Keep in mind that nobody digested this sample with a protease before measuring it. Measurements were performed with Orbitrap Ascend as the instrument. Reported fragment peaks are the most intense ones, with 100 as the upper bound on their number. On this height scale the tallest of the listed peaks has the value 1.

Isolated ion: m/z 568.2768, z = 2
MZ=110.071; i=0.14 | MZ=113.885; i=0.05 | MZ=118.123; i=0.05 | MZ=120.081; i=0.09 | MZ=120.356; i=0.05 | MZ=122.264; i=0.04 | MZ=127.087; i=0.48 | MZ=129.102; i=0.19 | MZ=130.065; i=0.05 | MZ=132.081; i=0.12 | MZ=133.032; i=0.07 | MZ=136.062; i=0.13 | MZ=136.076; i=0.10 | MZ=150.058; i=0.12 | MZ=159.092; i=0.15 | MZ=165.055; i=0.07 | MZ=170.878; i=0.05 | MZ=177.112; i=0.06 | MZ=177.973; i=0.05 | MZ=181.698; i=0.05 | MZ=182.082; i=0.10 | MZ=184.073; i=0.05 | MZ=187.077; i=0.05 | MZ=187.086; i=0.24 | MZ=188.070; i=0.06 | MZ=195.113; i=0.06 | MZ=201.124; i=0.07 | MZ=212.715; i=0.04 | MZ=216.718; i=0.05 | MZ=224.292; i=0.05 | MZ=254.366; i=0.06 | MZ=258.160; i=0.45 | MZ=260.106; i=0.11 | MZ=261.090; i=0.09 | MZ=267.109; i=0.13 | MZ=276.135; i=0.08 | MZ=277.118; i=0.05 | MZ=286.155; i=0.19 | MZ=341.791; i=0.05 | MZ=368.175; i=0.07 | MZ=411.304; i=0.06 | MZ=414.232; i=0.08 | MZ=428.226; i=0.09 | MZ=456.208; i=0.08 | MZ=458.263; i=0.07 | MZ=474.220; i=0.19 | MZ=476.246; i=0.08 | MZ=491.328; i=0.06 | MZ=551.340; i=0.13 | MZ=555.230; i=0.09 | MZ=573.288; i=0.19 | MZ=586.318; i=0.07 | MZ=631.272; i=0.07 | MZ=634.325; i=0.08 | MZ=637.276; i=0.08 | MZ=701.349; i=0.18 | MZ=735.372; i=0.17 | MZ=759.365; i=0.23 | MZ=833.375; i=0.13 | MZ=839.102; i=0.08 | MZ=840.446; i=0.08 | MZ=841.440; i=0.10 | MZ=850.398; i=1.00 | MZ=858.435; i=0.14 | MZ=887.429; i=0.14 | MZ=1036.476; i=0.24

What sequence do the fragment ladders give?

Precursor m/z 568.2768, charge 2+, neutral mass 1134.539 Da.

y-ion series, C-terminus onward, starting at 19.018 (water plus a proton):
y1 150.058: +131.040 = M
y? 634.325: +484.267 = a stretch that the mass alone does not identify
y? 735.372: +101.047 = T
y? 850.398: +115.026 = D
y? 1036.476: +186.078 = W
From the end of the y ladder to the whole peptide (MH+): 99.07 = V

Starting from a proton (1.007), the b series reads from the N-terminus:
b2 286.155: +285.148 = a gap that fits E + R, or V + W (order open)
b? 759.365: +473.210 = a stretch that the mass alone does not identify
b? 858.435: +99.070 = V
Last b -> MH+ - H2O (whole peptide): 259.10 = a gap that fits C + R, or M + Q (order open)

Joining the ladders at b 759.365 and y 634.325: 257.14 = a gap that fits A + W, or E + K, or R + T (order open)
Joining the ladders at b 858.435 and y 150.058: 128.06 = Q

Result: VWDT(257.14 Da)VQM, incomplete where a mass is shown.

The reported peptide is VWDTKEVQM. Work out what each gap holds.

- KE: calculated 257.138, observed 257.14
The peptide's calculated mass is 1134.538 Da.

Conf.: 0.99
Assigned peaks: 150.058 -> y1 | 159.092 -> immonium W | 258.160 -> a2 | 260.106 -> y2-H2O | 261.090 -> y2-NH3 | 286.155 -> b2 | 458.263 -> internal-TKEV | 474.220 -> internal-DTKE | 634.325 -> y5 | 735.372 -> y6 | 759.365 -> b6 | 833.375 -> y7-NH3 | 850.398 -> y7 | 858.435 -> b7 | 1036.476 -> y8